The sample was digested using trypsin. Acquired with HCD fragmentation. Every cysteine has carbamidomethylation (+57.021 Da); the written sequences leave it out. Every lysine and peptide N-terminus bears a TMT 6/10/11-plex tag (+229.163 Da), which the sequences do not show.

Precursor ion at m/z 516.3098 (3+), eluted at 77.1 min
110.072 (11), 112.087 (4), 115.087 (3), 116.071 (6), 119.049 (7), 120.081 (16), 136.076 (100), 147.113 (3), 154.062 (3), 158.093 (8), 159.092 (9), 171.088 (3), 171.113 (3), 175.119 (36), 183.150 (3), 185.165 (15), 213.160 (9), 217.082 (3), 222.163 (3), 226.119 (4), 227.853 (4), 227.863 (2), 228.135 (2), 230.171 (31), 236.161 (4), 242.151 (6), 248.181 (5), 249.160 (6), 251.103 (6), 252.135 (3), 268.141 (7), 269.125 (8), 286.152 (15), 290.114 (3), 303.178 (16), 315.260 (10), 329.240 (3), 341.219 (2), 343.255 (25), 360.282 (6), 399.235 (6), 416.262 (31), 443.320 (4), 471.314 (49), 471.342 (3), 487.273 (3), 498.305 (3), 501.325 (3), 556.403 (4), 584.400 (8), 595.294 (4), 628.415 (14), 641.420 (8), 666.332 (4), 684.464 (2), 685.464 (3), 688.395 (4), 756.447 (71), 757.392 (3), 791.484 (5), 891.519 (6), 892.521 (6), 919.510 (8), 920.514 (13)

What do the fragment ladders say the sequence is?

Precursor (3+) at m/z 516.3098: neutral mass 1545.908 Da.

y ions, from the C-terminus, starting at water plus a proton (19.018):
y1 175.119: +156.101 = R
y2 303.178: +128.059 = Q
y3 416.262: +113.084 = L/I
y5 628.415: +212.153 = a gap that may be L/I + V (this step gives no order)
y6 791.484: +163.069 = Y
Last y -> MH+ (whole peptide): 755.43 = unidentified residues

b series, reading in from the N-terminus, initial value a proton (1.007):
b1 343.255: +342.248 = L/I with the terminal +229.16
b2 471.314: +128.059 = Q
b3 584.400: +113.086 = L/I
b4 641.420: +57.020 = G
b5 756.447: +115.027 = D
b6 919.510: +163.063 = Y

Combined: LQLGDY[gap 212.153]LQR. These steps give only the mass of each gap. Read L as L or I.

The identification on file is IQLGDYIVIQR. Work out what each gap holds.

212.153: IV, 212.152 by calculation
Its calculated mass is 1545.908 Da, and the precursor gives 1545.908.

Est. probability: 0.99
Ion assignments:
  175.119 y1
  303.178 y2
  416.262 y3
  628.415 y5
  791.484 y6
  343.255 b1
  471.314 b2
  584.400 b3
  641.420 b4
  756.447 b5
  919.510 b6
  158.093 y1-NH3
  286.152 y2-NH3
  399.235 y3-NH3
  498.305 y4-NH3
  315.260 a1
  443.320 a2
  556.403 a3
  891.519 a6
  171.113 internal LG
  185.165 internal IV-CO
  213.160 internal IV
  242.151 internal QL
  341.219 internal VIQ
  112.087 imm. R-NH3
  136.076 imm. Y
  230.171 whole tag
  892.521 a6 13C